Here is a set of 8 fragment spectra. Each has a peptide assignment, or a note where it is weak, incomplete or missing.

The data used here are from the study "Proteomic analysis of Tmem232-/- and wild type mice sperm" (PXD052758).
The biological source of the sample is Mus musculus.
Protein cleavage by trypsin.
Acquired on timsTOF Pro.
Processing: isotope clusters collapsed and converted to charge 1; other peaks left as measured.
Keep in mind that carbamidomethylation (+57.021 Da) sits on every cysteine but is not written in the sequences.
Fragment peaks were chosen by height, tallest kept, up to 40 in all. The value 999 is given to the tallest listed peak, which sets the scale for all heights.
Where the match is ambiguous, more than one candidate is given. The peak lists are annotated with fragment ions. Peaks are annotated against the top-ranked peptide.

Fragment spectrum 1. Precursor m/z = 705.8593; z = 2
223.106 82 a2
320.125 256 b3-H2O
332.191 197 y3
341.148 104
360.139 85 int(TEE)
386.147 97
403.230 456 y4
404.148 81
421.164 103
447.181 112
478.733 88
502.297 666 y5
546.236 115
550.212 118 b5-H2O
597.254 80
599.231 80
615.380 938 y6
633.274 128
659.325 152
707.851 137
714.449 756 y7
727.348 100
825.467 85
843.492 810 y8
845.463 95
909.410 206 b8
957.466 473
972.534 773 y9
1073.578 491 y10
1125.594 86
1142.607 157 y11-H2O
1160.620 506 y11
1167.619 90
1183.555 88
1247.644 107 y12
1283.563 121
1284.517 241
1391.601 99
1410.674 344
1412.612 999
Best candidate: YSSTEEVLVAANK 99%

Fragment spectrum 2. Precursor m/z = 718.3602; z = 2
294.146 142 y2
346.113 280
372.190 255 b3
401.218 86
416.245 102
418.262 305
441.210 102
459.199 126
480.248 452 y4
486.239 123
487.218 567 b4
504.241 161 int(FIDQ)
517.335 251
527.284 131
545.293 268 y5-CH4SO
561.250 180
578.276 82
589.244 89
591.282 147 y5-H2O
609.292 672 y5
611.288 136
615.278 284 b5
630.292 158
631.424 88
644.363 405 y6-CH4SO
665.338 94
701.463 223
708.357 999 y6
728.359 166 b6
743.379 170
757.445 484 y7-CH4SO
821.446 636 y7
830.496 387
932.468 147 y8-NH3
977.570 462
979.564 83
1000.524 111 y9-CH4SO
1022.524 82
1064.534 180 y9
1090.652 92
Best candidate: [-17.0265]-QFIDQLVESVM[+15.9949]K 99%

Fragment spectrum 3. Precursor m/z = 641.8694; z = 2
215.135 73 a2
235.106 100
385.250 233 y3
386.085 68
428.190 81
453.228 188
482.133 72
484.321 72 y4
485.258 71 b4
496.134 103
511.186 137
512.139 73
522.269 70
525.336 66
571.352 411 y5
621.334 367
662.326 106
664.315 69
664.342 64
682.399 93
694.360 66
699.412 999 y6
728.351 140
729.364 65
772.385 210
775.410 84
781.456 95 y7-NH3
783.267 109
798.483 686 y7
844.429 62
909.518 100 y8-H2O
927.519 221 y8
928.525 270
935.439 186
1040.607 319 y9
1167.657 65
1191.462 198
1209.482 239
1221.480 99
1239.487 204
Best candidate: ELLEVQSVPLR 99%

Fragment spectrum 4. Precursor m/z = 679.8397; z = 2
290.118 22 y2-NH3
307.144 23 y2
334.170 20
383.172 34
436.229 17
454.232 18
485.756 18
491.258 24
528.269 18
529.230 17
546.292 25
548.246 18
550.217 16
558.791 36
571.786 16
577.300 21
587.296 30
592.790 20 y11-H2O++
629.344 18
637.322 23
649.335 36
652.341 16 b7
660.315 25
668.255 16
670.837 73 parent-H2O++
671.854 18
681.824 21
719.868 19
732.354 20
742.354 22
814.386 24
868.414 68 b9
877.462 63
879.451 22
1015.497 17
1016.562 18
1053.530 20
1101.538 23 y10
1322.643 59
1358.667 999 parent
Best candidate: VGTSHGITDLACK 90%

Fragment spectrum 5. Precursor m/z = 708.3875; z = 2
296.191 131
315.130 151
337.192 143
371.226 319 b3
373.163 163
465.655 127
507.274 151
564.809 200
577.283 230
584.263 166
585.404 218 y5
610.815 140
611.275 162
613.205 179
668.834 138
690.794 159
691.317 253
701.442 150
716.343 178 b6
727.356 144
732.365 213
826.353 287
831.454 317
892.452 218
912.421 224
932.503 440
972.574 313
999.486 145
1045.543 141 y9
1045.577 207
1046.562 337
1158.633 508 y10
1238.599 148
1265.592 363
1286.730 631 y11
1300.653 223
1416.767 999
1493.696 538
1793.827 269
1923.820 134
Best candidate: EKLDTEDLIIAR 90%

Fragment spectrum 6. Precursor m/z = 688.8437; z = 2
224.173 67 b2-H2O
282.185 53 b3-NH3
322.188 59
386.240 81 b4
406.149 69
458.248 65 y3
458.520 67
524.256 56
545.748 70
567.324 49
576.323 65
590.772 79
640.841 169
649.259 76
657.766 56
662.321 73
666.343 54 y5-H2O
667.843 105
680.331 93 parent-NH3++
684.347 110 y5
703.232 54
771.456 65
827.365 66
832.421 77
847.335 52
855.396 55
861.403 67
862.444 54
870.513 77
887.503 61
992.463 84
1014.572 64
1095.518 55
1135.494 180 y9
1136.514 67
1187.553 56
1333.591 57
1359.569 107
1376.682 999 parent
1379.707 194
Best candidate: KIGSCFPEWPR 90%

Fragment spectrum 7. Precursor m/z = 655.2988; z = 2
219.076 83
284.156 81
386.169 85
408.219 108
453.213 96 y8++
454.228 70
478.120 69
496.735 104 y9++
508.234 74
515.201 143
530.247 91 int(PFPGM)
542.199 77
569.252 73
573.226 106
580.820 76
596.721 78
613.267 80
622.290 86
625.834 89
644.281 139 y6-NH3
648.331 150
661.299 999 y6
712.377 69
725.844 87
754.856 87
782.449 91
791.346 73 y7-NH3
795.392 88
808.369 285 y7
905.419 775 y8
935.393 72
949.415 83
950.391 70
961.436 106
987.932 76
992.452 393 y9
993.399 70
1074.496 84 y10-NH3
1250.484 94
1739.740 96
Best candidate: SMVSPFPGMNDK 90%

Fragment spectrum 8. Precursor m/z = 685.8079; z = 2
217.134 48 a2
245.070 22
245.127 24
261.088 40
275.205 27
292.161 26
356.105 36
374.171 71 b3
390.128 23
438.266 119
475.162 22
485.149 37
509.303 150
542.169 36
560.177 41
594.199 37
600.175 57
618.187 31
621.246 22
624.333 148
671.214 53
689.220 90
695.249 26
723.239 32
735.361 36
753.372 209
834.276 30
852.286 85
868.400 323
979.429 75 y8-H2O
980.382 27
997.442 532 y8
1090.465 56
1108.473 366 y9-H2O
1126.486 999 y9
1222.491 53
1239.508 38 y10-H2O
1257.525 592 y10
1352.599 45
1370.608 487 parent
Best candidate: IMENCCLMATK 80% / something else 20%